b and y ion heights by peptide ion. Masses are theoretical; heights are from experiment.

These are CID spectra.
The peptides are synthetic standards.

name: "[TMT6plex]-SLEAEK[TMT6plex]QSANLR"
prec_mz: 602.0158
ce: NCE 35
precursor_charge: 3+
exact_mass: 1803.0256
mz: [175.119, 201.627, 288.203, 317.202, 402.246, 430.286, 473.283, 523.319, 558.837, 559.329, 560.315, 622.866, 623.359, 630.366, 666.382, 687.881, 688.374, 701.901, 744.423, 758.922, 759.409, 815.464, 1045.632]
i: [7, 1, 7, 11, 7, 12, 11, 50, 36, 59, 20, 26, 86, 10, 28, 3, 28, 30, 37, 78, 85, 100, 4]
ann: ["y1", "y3(2+)", "y2", "b1", "y3", "b2", "y4", "y7(2+)", "b6(2+)", "b3", "y5", "b7(2+)", "y9(2+)", "b4", "b8(2+)", "y10(2+)", "y6", "b9(2+)", "y11(2+)", "b10(2+)", "b5", "b11(2+)", "y7"]

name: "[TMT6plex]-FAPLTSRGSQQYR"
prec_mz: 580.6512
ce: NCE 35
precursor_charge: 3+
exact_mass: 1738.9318
mz: [175.119, 338.182, 377.239, 447.731, 448.276, 466.241, 491.247, 501.800, 530.311, 541.771, 545.328, 573.827, 594.299, 598.313, 637.856, 646.839, 658.413, 681.331, 682.357, 701.886, 738.353, 759.460, 783.417, 846.492]
i: [8, 8, 20, 9, 72, 9, 7, 23, 6, 4, 8, 4, 7, 2, 52, 51, 53, 11, 53, 72, 68, 14, 100, 7]
ann: ["y1", "y2", "b1", "y7(2+)", "b2", "y3", "y8(2+)", "b7(2+)", "b8(2+)", "y9(2+)", "b3", "b9(2+)", "y4", "y10(2+)", "b10(2+)", "y11(2+)", "b4", "y5", "y12(2+)", "b11(2+)", "y6", "b5", "b12(2+)", "b6"]

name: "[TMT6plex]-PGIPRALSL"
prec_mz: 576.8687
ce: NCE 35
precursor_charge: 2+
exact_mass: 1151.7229
mz: [219.134, 280.182, 375.745, 384.244, 385.250, 403.255, 411.263, 467.805, 497.328, 511.321, 559.356, 594.381, 656.409, 750.482, 769.493, 826.515, 934.604, 1021.636]
i: [8, 1, 33, 19, 4, 27, 10, 28, 100, 47, 8, 2, 54, 1, 7, 17, 4, 1]
ann: ["y2", "y5(2+)", "b5(2+)", "b2", "y7(2+)", "y4", "b6(2+)", "b7(2+)", "b3", "b8(2+)", "y5", "b4", "y6", "b5", "y7", "y8", "b7", "b8"]

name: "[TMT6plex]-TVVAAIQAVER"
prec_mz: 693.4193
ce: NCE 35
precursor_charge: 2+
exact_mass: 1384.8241
mz: [301.666, 304.162, 331.218, 358.208, 403.230, 429.246, 430.286, 474.267, 528.314, 529.355, 600.392, 602.326, 671.429, 715.410, 784.513, 786.447, 857.484, 912.572, 956.552, 983.609, 1055.621, 1082.677, 1211.720]
i: [1, 2, 22, 4, 5, 4, 32, 5, 4, 33, 31, 10, 100, 15, 29, 26, 61, 17, 63, 28, 49, 12, 22]
ann: ["y5(2+)", "y2", "b1", "y6(2+)", "y3", "y8(2+)", "b2", "y4", "y10(2+)", "b3", "b4", "y5", "b5", "y6", "b6", "y7", "y8", "b7", "y9", "b8", "y10", "b9", "b10"]

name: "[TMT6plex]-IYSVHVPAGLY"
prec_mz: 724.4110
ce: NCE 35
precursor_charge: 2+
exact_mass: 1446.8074
mz: [343.254, 352.187, 415.242, 464.776, 506.318, 513.303, 520.277, 548.821, 577.332, 593.350, 619.345, 633.874, 692.418, 756.404, 829.477, 928.545]
i: [1, 1, 10, 12, 1, 1, 59, 8, 18, 2, 18, 30, 10, 2, 29, 100]
ann: ["b1", "y3", "b5(2+)", "b6(2+)", "b2", "b7(2+)", "y5", "b8(2+)", "b9(2+)", "b3", "y6", "b10(2+)", "b4", "y7", "b5", "b6"]